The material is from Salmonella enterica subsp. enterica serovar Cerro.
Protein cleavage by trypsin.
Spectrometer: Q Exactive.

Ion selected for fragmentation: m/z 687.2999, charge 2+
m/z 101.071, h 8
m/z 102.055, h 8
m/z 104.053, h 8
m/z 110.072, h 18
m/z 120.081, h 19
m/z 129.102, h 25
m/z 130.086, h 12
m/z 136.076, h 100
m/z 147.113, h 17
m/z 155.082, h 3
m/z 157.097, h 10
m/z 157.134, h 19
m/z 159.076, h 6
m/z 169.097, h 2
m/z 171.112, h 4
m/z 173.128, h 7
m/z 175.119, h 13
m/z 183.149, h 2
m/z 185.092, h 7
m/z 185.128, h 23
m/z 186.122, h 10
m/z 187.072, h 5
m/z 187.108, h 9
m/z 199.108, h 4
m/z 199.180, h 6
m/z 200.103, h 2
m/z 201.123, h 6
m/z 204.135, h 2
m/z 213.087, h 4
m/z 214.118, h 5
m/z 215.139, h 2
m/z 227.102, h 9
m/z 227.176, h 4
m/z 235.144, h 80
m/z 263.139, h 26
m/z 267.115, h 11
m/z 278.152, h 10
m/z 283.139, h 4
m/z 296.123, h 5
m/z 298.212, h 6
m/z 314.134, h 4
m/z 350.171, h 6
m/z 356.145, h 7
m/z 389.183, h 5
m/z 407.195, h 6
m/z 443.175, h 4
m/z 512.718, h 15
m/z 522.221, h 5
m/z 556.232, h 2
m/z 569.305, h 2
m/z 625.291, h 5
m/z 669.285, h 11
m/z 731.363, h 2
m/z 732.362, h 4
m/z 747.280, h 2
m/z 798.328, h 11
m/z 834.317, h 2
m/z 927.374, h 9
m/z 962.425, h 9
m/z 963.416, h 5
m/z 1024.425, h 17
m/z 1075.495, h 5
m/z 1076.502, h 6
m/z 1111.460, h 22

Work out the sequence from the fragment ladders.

The 2+ precursor ion, m/z 687.2999, has neutral mass 1372.585 Da.

Take water plus a proton (19.018) as the start and read the y series from the C-terminus:
y1 147.113: +128.095 = K
y2 278.152: +131.039 = M
y3 407.195: +129.043 = E
y4 522.221: +115.026 = D
y5 669.285: +147.064 = F
y6 798.328: +129.043 = E
y7 927.374: +129.046 = E
y8 1024.425: +97.051 = P
y9 1111.460: +87.035 = S
The last y ion falls 262.13 short of MH+, which corresponds to a gap consistent with V + Y

b ladder as read from the N-terminus, with a proton (1.007) as the base:
b2 263.139: +262.132 = a gap consistent with V + Y
b3 350.171: +87.032 = S

These singly charged ions give only part of the sequence: {262.132}SPEEFDEMK.

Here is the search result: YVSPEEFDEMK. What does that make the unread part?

YV accounts for the 262.132 gap (calc. 262.132).
Calculated mass 1372.586 Da; observed 1372.585 Da.

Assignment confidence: 0.99
Peaks accounted for: Imm-E at 102.06, Imm-M at 104.05, Imm-F at 120.08, y1-H2O at 129.10, y1-NH3 at 130.09, Imm-Y at 136.08, y1 at 147.11, internal SP-CO at 157.10, internal VS-H2O at 169.10, internal SP at 185.09, internal VS at 187.11, internal PE-CO at 199.11, internal PE at 227.10, a2 at 235.14, b2 at 263.14, y2 at 278.15, internal SPE-H2O at 296.12, internal SPE at 314.13, b3 at 350.17, internal PEE at 356.15, y3-H2O at 389.18, y3 at 407.20, internal SPEE at 443.18, y8^2 at 512.72, y4 at 522.22, y9^2 at 556.23, y5 at 669.29, internal PEEFDE at 747.28, y6 at 798.33, y7 at 927.37, y8 at 1024.43, y9 at 1111.46